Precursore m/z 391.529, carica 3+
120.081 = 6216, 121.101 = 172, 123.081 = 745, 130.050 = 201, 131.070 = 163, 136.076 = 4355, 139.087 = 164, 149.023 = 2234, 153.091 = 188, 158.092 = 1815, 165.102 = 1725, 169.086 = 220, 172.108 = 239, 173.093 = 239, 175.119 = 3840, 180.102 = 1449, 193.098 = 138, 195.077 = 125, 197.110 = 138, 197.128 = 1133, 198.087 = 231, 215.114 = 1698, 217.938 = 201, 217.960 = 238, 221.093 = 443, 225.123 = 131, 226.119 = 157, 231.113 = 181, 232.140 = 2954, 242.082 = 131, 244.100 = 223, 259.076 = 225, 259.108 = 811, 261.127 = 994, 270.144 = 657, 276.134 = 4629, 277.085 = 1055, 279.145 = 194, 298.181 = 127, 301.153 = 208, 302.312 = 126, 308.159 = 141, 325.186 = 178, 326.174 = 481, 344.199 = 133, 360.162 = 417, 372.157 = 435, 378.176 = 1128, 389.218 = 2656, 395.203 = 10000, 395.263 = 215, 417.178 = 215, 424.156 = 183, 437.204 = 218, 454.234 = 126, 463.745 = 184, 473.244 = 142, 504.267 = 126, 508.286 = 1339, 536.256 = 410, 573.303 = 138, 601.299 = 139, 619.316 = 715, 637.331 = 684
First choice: FQLM[Oxidation]ELYGR, 99%
PTMs: oxidation on M4 | Molecular formula: C53H81N13O15S | Share of listed intensity explained: 75% | Backbone bonds with an ion: 7 of 8 | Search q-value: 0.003 | Termini: one end was not made by the enzyme
Ion assignments: 175.119 = y1, 232.140 = y2, 395.203 = y3, 508.286 = y4, 637.331 = y5, 276.134 = b2, 389.218 = b3, 536.256 = b4, 158.092 = y1-17, 215.114 = y2-17, 378.176 = y3-17, 619.316 = y5-18, 259.108 = b2-17, 601.299 = b5-64, 193.098 = int YG-28, 221.093 = int YG, 259.076 = int M[Oxidation]E-18, 261.127 = int LM[Oxidation], 277.085 = int M[Oxidation]E, 120.081 = Imm-F, 136.076 = Imm-Y

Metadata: Species sampled: Mus musculus. Experimental condition: material: urine; treatment: untreated (before hormone pellet); time: 0 weeks. Proteolysis was carried out with trypsin. Precursors were fragmented using HCD; instrument: Q Exactive.